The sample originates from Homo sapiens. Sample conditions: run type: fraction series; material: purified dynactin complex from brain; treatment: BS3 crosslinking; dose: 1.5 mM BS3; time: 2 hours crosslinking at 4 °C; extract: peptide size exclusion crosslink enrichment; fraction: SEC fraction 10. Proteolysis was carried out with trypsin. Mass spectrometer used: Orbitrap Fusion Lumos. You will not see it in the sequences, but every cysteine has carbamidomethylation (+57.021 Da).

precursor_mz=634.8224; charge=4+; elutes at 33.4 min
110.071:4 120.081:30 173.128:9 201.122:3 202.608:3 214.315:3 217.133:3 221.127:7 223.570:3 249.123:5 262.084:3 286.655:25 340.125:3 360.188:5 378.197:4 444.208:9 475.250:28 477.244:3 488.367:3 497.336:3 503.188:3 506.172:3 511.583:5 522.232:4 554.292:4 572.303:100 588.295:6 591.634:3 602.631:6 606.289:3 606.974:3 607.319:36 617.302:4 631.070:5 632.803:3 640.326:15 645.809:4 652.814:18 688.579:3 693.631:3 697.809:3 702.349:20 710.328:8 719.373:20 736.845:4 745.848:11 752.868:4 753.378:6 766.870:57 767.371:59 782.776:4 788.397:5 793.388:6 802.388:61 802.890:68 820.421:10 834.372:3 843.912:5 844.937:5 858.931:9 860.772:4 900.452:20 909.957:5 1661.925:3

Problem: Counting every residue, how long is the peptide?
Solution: Length: 23 residues.

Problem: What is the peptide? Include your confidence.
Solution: LPEHEINRADEVEALTFPPSSGK, very high

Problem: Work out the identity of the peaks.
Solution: 110.071 [H immonium], 120.081 [F immonium], 221.127 [int(TF-28)], 249.123 [int(TF)], 286.655 [y6^2], 360.188 [b6^2], 378.197 [y4], 475.250 [y5], 477.244 [b4], 511.583 [b13^3], 554.292 [y6-18], 572.303 [y6], 588.295 [b10^2], 606.289 [b5], 652.814 [b11^2], 702.349 [b12^2], 719.373 [b6], 766.870 [b13^2], 767.371 [b13^2+i], 793.388 [b14-18^2], 802.388 [b14^2], 802.890 [b14^2+i], 820.421 [y8], 843.912 [y16-17^2], 858.931 [b15^2], 900.452 [b16-18^2]